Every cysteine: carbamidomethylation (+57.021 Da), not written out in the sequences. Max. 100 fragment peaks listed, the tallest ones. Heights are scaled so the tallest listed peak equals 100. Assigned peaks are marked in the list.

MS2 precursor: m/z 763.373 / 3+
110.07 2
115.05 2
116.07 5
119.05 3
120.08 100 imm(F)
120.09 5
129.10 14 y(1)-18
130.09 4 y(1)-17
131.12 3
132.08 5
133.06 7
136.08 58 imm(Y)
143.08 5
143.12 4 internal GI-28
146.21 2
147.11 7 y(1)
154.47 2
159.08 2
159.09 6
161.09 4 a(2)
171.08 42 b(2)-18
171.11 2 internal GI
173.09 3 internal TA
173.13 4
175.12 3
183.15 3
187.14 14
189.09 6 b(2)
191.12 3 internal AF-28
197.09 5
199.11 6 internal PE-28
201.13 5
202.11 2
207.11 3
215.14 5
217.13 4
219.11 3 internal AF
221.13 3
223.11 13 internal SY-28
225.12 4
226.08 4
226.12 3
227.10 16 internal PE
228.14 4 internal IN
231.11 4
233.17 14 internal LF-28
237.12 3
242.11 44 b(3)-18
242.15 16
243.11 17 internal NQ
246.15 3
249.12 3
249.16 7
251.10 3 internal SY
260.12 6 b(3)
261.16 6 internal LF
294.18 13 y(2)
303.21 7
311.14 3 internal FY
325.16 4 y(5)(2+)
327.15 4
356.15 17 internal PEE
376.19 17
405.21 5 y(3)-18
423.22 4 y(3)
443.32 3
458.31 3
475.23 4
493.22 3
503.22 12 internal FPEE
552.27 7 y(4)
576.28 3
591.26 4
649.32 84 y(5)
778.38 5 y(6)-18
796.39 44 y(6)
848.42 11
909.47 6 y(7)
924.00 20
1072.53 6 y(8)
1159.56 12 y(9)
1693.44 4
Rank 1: STAFYGINQFSYLFPEEFK [confident]
Mods: none | Elemental formula: C111H150N22O31 | Theoretical neutral mass: 2287.0837 Da | Explained intensity: 72% | Bond coverage: 11 of 18 | Source protein: Cathepsin O (CTSO, P43234) | Position in protein: 63-81 | Residues whose order the peaks leave open: S1-T2, F4-F10

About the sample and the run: The origin of the sample is Homo sapiens. Peptides were fragmented with HCD.